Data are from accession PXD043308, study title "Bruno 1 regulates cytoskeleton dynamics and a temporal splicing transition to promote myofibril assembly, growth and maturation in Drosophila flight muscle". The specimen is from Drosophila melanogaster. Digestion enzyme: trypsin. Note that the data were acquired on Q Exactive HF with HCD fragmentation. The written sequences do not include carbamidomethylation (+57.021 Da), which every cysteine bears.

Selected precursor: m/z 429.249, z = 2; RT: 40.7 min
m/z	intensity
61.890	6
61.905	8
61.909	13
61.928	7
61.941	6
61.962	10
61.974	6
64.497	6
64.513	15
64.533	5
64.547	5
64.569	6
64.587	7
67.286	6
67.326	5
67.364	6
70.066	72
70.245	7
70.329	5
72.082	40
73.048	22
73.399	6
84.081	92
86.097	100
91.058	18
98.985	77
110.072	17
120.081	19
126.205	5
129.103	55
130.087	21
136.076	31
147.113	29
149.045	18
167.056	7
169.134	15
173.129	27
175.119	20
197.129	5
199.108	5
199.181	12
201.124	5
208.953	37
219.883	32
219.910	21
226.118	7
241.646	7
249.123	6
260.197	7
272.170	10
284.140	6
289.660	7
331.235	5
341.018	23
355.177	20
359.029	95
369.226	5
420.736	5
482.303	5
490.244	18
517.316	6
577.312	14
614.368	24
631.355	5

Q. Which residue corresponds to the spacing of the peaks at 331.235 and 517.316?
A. The separation is 186.081, consistent with tryptophan (W) at residue mass 186.079.

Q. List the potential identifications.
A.
#1 KDPWALK (0.99)

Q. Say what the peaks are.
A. y1+ +K = 147.11 | y2+ +L = 260.20 | y3+ +A = 331.24 | y4+ +W = 517.32 | y5+ +P = 614.37 | y1-H2O+ = 129.10 | y1-NH3+ = 130.09 | b2-H2O+ = 226.12 | parent-NH3++ = 420.74 | int. PWA = 355.18 | Imm-P = 70.07 | Imm-K-NH3 = 84.08 | Imm-L/I = 86.10

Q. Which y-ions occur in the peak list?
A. y1, y2, y3, y4 and y5.

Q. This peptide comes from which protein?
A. carboxylesterase (alpha-Est2, Q961N0), residues 362 to 368.